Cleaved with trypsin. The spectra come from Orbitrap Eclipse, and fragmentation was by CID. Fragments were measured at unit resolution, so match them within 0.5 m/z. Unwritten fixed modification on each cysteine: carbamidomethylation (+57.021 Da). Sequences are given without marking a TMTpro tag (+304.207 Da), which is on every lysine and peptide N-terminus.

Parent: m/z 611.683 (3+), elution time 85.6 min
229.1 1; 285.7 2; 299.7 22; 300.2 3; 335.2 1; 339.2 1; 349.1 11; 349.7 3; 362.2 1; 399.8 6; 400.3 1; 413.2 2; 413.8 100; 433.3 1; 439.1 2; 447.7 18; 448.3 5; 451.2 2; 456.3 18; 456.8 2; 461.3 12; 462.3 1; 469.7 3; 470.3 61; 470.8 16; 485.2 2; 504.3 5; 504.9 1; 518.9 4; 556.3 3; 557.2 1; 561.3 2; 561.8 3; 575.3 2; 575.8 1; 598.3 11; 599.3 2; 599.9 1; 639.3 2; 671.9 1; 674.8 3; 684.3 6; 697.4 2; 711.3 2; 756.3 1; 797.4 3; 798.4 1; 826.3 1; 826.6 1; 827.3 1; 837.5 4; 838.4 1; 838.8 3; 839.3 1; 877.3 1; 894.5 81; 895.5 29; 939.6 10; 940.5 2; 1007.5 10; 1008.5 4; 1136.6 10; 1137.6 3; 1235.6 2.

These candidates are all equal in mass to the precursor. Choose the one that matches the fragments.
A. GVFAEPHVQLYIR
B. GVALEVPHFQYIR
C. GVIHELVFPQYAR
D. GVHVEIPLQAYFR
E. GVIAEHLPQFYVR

Answer: D
Compare the matched b and y ions: 3 for A, 3 for B, 5 for C, 25 for D and 4 for E.

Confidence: 99%
Fragment assignments: b3++ 299.7 | b4++ 349.1 | b5++ 413.8 | y7++ 447.7 | b2 461.3 | b2 iso1 462.3 | b6++ 470.3 | y3 485.2 | y8++ 504.3 | b7++ 518.9 | y4 556.3 | y4 iso1 557.2 | b3 598.3 | b3 iso1 599.3 | b10++ 674.8 | y5 684.3 | y6 797.4 | y6 iso1 798.4 | y7 894.5 | y7 iso1 895.5 | b6 939.6 | b6 iso1 940.5 | y8 1007.5 | y8 iso1 1008.5 | y9 1136.6 | y9 iso1 1137.6 | y10 1235.6